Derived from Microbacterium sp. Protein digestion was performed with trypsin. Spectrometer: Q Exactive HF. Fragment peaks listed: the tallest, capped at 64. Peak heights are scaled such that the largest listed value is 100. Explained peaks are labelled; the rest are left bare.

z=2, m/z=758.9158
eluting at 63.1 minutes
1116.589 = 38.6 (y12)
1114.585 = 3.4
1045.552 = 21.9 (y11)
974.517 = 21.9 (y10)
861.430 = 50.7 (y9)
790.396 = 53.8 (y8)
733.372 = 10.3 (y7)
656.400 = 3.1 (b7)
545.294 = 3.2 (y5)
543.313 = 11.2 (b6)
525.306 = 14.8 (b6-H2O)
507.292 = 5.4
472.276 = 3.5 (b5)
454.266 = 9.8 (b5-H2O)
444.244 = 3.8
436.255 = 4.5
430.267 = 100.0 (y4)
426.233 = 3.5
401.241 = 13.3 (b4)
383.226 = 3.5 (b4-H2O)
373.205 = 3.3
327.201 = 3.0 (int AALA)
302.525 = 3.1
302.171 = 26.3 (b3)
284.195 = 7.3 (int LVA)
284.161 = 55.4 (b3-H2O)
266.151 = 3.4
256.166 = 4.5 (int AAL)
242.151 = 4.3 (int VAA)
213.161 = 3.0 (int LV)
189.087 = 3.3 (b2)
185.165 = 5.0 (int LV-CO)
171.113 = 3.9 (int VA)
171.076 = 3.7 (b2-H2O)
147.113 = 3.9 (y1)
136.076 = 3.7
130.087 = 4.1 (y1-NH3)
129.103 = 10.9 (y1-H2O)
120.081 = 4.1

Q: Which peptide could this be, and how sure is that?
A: STLVAALAGSTDPSVK, secure

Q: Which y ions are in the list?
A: y1, y4, y5, y7, y8, y9, y10, y11 and y12.

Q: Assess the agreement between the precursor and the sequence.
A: The calculated value is m/z 758.9145, and the resulting error is +1.7 ppm.

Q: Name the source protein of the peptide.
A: ATP-binding cassette domain-containing protein (NMQ05_07975, A0ACD4BA43, Microbacterium maritypicum), residues 54 to 69; number of other genes with the same peptide: 1.

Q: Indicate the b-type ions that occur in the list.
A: b2, b3, b4, b5, b6 and b7.